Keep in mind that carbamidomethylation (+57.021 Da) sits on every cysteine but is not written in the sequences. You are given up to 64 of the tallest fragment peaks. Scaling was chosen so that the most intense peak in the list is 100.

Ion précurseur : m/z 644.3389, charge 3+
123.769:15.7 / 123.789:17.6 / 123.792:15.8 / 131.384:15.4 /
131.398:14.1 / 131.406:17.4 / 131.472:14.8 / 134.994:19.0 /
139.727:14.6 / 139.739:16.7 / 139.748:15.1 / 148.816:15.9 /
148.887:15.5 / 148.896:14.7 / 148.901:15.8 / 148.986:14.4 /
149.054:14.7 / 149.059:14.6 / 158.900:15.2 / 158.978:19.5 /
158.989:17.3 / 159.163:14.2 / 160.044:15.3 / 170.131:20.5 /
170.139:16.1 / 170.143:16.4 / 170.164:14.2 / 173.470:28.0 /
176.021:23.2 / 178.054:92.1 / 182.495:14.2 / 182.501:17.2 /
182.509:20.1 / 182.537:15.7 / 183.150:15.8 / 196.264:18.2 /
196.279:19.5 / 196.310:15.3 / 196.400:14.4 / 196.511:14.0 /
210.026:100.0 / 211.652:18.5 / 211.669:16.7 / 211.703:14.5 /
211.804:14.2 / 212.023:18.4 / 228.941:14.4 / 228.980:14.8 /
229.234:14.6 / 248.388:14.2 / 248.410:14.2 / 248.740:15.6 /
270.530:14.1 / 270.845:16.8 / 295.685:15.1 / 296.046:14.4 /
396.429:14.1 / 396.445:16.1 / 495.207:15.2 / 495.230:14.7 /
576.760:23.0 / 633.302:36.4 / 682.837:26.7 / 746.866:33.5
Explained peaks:
576.76 → b10++
633.30 → b11++ +L
682.84 → b12++ +V
746.87 → b13++ +Q
Ranked matches: {"YNHDDSIHGILVQLPLP": "45%"}
Observed mass: 1929.995 Da

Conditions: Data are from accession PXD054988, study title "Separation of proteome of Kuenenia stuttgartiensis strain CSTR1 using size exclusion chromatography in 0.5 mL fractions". Sample origin: Candidatus Kuenenia stuttgartensis. Experimental condition: run type: fraction series; strain: CSTR1; material: cell extract; extract: size exclusion fraction F17 (0.5 mL); fraction: F17. Digestion protease: trypsin. Measured on Orbitrap Fusion (HCD).